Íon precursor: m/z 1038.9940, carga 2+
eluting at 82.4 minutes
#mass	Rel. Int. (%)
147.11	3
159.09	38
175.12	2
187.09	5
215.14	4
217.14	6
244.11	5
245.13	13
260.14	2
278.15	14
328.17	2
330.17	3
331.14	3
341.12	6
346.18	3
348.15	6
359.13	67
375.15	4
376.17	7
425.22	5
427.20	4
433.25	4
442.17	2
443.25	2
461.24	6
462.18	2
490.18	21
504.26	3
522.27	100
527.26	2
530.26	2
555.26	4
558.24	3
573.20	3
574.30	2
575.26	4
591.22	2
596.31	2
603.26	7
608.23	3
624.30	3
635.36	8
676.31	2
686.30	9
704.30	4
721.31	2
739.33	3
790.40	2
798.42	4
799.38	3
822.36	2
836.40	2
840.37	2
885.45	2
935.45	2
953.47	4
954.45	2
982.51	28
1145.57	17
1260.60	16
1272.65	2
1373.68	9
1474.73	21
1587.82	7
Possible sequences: {"DGWMITLDYPSYIPFMK": 0.99}
Modified residues: none
Formula: C99H141N19O26S2
Mass error: -0.1 ppm
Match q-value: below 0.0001
Interpreted peaks: 147.11: y1 +K, 278.15: y2 +M, 425.22: y3 +F, 522.27: y4 +P, 635.36: y5 +I, 798.42: y6 +Y, 885.45: y7 +S, 982.51: y8 +P, 1145.57: y9 +Y, 1260.60: y10 +D, 1373.68: y11 +L, 1474.73: y12 +T, 1587.82: y13 +I, 359.13: b3 +DGW, 490.18: b4 +M, 603.26: b5 +I, 704.30: b6 +T, 260.14: y2-H2O, 504.26: y4-H2O, 341.12: b3-H2O, 686.30: b6-H2O, 799.38: b7-H2O, 331.14: a3, 462.18: a4, 575.26: a5, 215.14: int. IT, 217.14: int. MI-CO, 244.11: int. GW, 245.13: int. MI, 328.17: int. MIT-H2O, 330.17: int. TLD, 346.18: int. MIT, 348.15: int. YPS, 375.15: int. GWM, 376.17: int. PFM, 443.25: int. ITLD, 461.24: int. PSYI, 159.09: immonium W

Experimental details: The origin of the sample is Maribacter sp. MAR_2009_72. Sample conditions: strain: MAR_2009_72 (DSM 29384); material: cells; medium: HaHa_100V with 0.3 g/L casamino acids; treatment: galactose; dose: 2 g/L; time: harvest at OD600 0.25. Protease used: trypsin. Instrument used: Q Exactive HF. Fragmentation used: HCD.